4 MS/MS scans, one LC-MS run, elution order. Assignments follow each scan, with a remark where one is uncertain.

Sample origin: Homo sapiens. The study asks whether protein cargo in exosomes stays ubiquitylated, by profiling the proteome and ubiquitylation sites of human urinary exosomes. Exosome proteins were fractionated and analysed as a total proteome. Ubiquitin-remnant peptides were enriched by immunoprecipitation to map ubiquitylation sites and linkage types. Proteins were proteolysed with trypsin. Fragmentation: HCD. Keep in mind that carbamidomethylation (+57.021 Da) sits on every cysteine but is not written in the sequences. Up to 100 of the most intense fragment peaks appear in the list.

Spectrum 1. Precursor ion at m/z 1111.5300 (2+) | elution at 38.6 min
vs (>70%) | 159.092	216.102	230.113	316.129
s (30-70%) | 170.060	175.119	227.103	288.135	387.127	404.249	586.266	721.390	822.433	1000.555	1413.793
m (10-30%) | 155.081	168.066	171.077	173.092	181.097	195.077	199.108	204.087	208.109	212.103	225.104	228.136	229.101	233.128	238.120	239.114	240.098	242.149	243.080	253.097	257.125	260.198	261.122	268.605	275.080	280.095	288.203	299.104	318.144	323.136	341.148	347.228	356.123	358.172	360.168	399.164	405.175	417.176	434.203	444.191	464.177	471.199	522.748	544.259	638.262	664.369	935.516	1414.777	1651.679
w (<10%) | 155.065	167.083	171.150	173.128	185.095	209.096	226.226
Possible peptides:
* WETQQPECGGILTGPYGSIK selected as M+1	0.55
* WETQ(deam)QPECGGILTGPYGSIK	0.20
* WETQQ(deam)PECGGILTGPYGSIK	0.15
Species: Homo sapiens
Ion assignments (top candidate): 159.092 immonium W, 260.198 y2, 275.080 CGG internal, 288.135 a2, 316.129 b2, 318.144 GPY internal, 347.228 y3, 358.172 TQQ internal, 399.164 b3-H2O, 404.249 y4, 405.175 PYGS internal, 417.176 b3, 664.369 y6, 721.390 y7, 822.433 y8, 935.516 y9

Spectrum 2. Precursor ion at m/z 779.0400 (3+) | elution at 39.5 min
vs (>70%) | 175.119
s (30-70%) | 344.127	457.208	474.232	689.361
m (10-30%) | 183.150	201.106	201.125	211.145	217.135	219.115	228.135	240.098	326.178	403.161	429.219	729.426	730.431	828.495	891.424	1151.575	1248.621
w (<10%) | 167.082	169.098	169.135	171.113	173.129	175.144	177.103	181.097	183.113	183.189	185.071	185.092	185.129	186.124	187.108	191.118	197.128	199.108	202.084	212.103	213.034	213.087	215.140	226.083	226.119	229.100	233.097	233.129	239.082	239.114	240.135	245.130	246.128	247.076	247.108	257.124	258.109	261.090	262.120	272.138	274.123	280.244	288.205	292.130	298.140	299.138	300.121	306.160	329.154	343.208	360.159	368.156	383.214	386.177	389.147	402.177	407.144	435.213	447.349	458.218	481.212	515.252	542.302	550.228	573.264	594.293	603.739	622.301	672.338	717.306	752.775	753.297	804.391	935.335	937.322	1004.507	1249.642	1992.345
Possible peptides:
* IPMDIMEQQPFLSDSKPSDR selected as M+1	0.65
* IPMDIMEQ(deam)QPFLSDSKPSDR	0.15
* IPMDIMEQQ(deam)PFLSDSKPSDR	0.10
Species: Homo sapiens
Ion assignments (top candidate): 175.119 y1, 183.150 a2, 211.145 b2, 272.138 y2-H2O, 300.121 PSD internal, 344.127 PMD internal, 360.159 MDI internal, 389.147 MEQ internal, 429.219 a4, 457.208 b4, 474.232 y4, 672.338 y6-NH3, 689.361 y6, 804.391 y7, 891.424 y8, 1004.507 y9, 1151.575 y10, 1248.621 y11

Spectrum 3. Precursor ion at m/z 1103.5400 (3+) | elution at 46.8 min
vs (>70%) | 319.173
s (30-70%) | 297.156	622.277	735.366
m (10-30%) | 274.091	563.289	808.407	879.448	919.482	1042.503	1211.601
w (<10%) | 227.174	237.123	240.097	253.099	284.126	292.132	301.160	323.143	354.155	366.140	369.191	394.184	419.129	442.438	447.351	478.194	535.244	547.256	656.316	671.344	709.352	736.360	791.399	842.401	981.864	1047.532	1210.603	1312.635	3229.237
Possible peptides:
* VTWVNAHAYPAQWTLGSNTYQ(deam)AILSTDGSR	0.55
* VTWVNAHAYPAQWTLGSN(deam)TYQAILSTDGSR	0.20
* VTWVNAHAYPAQ(deam)WTLGSNTYQAILSTDGSR	0.10
* VTWVNAHAYPAQWTLGSNTYQAILSTDGSR selected as M+1	0.05
Species: Homo sapiens
Ion assignments (top candidate): 227.174 IL internal, 297.156 PAQ internal, 301.160 y3-H2O, 319.173 y3, 323.143 NAH internal, 369.191 b3-H2O, 394.184 NAHA internal, 535.244 y5, 622.277 y6, 671.344 b6, 735.366 y7, 791.399 b7-NH3, 808.407 b7, 842.401 y16++, 879.448 b8, 919.482 y9, 1042.503 b9, 1210.603 b11, 1211.601 y11, 1312.635 y12

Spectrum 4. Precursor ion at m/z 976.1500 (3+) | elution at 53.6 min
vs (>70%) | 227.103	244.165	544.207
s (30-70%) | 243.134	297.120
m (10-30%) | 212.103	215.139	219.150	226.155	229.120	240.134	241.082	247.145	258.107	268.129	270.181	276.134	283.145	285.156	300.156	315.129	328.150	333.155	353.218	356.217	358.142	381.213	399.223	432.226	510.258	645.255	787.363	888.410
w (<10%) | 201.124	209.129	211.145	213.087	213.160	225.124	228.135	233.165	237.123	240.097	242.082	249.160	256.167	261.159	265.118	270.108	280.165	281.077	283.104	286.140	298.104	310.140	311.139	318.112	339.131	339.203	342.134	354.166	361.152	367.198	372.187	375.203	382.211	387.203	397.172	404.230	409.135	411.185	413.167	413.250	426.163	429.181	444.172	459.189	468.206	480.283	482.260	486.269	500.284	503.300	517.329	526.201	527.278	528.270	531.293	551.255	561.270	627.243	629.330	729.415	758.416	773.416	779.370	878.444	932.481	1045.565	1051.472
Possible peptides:
* VFQGVLELEGVEGQELFYTPEMADPK selected as M+1	0.90
Modified residues: none
Explained intensity: 21%
Species: Homo sapiens
Ion assignments: 219.150 a2, 226.155 y2-H2O, 244.165 y2, 247.145 b2, 375.203 b3, 404.230 a4, 432.226 b4, 503.300 a5, 531.293 b5, 561.270 y5, 773.416 b7, 787.363 y7, 888.410 y8, 1051.472 y9